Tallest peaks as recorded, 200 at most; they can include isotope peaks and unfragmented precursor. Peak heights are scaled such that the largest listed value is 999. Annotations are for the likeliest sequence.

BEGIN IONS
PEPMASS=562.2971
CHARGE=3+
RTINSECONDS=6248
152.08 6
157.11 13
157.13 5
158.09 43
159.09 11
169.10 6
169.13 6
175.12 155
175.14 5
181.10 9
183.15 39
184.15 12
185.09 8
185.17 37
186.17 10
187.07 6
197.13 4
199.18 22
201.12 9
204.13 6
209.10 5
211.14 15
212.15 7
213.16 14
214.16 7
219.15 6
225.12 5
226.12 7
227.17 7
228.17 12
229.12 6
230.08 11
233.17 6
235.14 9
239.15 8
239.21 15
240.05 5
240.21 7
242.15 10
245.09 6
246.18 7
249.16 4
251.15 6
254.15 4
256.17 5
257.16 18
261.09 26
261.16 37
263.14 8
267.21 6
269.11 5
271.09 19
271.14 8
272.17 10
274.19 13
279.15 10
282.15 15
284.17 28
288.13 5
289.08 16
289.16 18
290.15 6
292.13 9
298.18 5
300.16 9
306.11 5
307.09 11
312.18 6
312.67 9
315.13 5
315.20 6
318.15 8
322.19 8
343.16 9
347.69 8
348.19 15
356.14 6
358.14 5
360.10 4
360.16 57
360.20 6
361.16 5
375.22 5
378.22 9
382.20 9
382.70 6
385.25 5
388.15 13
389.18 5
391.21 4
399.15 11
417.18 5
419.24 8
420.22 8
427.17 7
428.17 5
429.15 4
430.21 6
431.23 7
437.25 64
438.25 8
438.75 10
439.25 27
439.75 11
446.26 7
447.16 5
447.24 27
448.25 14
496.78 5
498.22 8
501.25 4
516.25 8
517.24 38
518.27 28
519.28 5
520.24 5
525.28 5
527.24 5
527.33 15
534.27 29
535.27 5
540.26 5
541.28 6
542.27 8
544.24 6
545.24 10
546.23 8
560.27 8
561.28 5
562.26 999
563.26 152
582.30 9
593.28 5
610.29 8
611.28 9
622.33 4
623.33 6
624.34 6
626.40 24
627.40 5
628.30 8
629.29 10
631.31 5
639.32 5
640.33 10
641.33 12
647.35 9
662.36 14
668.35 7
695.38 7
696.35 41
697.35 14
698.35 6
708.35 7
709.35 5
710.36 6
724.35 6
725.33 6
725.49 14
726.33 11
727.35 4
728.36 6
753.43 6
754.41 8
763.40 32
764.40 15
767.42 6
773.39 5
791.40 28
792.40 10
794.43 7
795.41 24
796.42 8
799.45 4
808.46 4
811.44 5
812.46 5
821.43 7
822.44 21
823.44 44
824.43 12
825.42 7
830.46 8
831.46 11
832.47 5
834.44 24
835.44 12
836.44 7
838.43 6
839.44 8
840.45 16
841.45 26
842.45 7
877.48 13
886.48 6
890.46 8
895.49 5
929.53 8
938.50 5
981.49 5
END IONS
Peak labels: [(246.18, "y2"), (662.36, "y6"), (791.40, "y7"), (890.46, "y8"), (279.15, "b2"), (378.22, "b3"), (525.28, "b4"), (582.30, "b5"), (696.35, "b6"), (795.41, "b7"), (228.17, "y2-H2O"), (773.39, "y7-H2O"), (360.20, "b3-H2O"), (438.75, "b8-H2O++"), (152.08, "a1"), (251.15, "a2"), (668.35, "a6"), (767.42, "a7"), (697.35, "b6 isotope"), (698.35, "b6 2nd isotope"), (792.40, "y7 isotope"), (796.42, "b7 isotope")]
Possible sequences:
- [Acetyl]-HVVFGNVVEGMEVVK, about even, 40%
Observed mass: 1683.869 Da

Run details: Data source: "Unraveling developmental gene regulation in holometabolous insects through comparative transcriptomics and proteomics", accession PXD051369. Sample source (organism): Bombyx mori. Sample details: material: whole animal; time: egg, freshly laid (white); stage: egg. Proteolytic enzyme: trypsin. Acquisition details: instrument Orbitrap Exploris 480, fragmentation HCD.